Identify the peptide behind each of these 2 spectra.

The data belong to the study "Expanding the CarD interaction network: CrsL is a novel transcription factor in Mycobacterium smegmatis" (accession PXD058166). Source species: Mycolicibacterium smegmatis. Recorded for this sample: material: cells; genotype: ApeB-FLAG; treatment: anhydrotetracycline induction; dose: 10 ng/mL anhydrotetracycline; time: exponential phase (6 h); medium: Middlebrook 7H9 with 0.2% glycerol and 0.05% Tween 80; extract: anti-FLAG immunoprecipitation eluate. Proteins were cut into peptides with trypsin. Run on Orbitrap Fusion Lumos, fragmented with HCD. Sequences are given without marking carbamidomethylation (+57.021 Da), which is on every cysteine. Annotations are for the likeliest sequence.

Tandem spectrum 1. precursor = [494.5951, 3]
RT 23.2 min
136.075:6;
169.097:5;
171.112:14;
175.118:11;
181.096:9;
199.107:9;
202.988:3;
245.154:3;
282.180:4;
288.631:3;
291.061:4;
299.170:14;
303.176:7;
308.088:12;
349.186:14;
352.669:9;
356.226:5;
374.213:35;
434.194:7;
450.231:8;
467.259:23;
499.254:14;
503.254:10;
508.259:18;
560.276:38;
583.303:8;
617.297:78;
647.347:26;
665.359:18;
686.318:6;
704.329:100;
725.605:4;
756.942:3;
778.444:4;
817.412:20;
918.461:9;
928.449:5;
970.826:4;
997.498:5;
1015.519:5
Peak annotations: int PA at 169.097, b2 at 171.112, y1 at 175.118, int PT-H2O at 181.096, int PT at 199.107, b3 at 299.170, y2 at 303.176, y7(2+) at 352.669, y3 at 374.213, b5-NH3 at 450.231, b5 at 467.259, y10-H2O(2+) at 499.254, y4 at 503.254, y10(2+) at 508.259, y5 at 560.276, y12-H2O(2+) at 583.303, y6 at 617.297, b7-H2O at 647.347, b7 at 665.359, y7-H2O at 686.318, y7 at 704.329, b8 at 778.444, y8 at 817.412, y9 at 918.461, y10-H2O at 997.498, y10 at 1015.519
Best match: LGQPAPTLSGGEAQR, 0.99
Explained intensity: 87%
Protein: UvrABC system protein A (uvrA, A0QYW4)
Organism: Mycolicibacterium smegmatis

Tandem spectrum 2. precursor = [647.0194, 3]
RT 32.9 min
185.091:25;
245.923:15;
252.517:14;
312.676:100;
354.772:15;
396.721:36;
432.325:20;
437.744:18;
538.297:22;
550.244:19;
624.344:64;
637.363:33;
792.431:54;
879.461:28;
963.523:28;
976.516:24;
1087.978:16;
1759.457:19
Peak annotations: int PS at 185.091, y6(2+) at 312.676, y8(2+) at 396.721, b6 at 538.297, y6 at 624.344, b7 at 637.363, y8 at 792.431, y9 at 879.461, b11 at 963.523, y10 at 976.516
Best match: APAAVQVPASAPSPAPPSAPR, 0.90
Explained intensity: 75%
Protein: Flavin-binding monooxygenase (MSMEI_1992, I7FI54)
Organism: Mycolicibacterium smegmatis